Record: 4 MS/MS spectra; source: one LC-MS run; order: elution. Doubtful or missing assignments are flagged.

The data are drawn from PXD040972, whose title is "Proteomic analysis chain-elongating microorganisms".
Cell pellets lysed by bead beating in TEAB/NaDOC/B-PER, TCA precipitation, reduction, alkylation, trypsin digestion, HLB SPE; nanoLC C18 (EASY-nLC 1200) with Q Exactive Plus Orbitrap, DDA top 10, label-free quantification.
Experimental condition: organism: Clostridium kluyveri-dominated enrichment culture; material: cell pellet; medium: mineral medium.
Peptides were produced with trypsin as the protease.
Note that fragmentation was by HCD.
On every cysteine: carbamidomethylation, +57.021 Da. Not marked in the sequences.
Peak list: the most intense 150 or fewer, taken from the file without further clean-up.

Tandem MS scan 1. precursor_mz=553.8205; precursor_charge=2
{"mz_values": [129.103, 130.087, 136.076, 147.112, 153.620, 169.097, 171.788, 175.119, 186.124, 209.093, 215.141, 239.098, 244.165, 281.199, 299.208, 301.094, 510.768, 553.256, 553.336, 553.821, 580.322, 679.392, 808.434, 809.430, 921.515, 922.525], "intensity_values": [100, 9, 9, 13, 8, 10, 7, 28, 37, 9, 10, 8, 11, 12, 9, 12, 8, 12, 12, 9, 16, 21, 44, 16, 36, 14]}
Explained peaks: y1 = 175.119, y4 = 580.322, y5 = 679.392, y6 = 808.434, y7 = 921.515, b2 = 186.124, b3 = 299.208, b2-NH3 = 169.097, b3-H2O = 281.199, parent(2+) = 553.821, imm Y = 136.076, y6+i = 809.430, y7+i = 922.525
Sequences that fit: {"GKIEVYNKR": "fairly confident"}
Backbone bonds with an ion: 5 of 8

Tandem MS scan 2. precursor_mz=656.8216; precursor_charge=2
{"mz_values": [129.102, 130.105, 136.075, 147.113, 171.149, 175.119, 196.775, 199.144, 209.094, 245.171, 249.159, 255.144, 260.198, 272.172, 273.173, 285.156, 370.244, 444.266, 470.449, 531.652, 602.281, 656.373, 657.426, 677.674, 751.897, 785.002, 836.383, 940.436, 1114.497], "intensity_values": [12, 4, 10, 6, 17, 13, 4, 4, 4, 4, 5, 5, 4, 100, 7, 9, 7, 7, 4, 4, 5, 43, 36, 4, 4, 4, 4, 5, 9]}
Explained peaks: no assignments
Sequences that fit: none found

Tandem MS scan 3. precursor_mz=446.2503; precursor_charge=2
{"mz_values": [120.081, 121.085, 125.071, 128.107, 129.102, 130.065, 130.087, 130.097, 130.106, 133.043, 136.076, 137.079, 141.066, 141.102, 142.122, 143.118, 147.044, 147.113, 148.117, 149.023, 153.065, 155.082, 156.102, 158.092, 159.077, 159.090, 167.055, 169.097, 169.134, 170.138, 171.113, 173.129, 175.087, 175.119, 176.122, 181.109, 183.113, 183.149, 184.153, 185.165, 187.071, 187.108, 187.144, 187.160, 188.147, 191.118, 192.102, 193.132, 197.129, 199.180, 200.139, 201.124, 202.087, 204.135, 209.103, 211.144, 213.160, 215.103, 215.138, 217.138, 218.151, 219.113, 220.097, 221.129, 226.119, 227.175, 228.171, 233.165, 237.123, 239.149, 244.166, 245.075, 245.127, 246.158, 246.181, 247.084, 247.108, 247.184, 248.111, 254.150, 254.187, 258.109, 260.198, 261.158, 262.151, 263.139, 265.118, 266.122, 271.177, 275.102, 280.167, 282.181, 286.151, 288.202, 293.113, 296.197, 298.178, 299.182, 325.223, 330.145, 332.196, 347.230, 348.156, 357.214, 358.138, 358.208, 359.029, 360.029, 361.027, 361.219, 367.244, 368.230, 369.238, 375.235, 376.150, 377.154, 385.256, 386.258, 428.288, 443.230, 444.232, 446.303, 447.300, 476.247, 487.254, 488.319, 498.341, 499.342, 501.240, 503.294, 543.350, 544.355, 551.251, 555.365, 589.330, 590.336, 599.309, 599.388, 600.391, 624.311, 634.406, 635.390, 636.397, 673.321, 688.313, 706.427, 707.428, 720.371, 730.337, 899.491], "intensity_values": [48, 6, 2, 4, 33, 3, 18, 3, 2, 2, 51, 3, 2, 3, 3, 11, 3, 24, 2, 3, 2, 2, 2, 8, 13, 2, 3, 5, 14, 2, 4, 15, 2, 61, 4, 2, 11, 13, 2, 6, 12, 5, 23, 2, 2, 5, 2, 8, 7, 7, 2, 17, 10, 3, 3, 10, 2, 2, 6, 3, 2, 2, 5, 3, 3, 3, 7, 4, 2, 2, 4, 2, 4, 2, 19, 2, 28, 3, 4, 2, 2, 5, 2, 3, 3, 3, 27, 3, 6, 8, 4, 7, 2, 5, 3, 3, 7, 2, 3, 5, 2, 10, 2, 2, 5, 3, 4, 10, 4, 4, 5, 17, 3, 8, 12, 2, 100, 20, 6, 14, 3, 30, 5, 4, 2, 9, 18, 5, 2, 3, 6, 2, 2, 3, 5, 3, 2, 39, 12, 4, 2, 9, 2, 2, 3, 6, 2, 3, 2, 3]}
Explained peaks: y1 = 175.119, y2 = 288.202, y3 = 385.256, y4 = 498.341, y5 = 599.388, b2 = 293.113, y1-NH3 = 158.092, y2-NH3 = 271.177, y3-H2O = 367.244, y3-NH3 = 368.230, b2-H2O = 275.102, b3-H2O = 376.150, a2 = 265.118, imm Y = 136.076, imm Y+i = 137.079, y1+i = 176.122, a2+i = 266.122, b3-H2O+i = 377.154, y3+i = 386.258, y4+i = 499.342, y5+i = 600.391
Sequences that fit: {"EYTLPIR": "fairly confident"}
Backbone bonds with an ion: 5 of 6

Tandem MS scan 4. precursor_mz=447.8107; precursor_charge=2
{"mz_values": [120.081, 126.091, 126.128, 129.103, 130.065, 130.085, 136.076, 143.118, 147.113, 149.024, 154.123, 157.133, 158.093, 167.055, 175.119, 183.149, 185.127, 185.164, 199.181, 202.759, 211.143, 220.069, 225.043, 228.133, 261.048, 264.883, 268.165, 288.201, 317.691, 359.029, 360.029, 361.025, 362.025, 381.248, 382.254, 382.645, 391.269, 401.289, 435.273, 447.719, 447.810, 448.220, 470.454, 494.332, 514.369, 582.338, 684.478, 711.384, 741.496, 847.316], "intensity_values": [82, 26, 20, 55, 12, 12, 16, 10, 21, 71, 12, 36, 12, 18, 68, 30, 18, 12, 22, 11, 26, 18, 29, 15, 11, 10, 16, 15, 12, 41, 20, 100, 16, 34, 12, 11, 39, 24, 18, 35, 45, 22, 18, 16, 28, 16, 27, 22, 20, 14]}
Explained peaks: y1 = 175.119, y2 = 288.201, y3 = 401.289, b2 = 185.127, b5 = 494.332, y1-NH3 = 158.093, a2 = 157.133, parent(2+) = 447.810
Sequences that fit: {"AIIVPLIR": "doubtful"}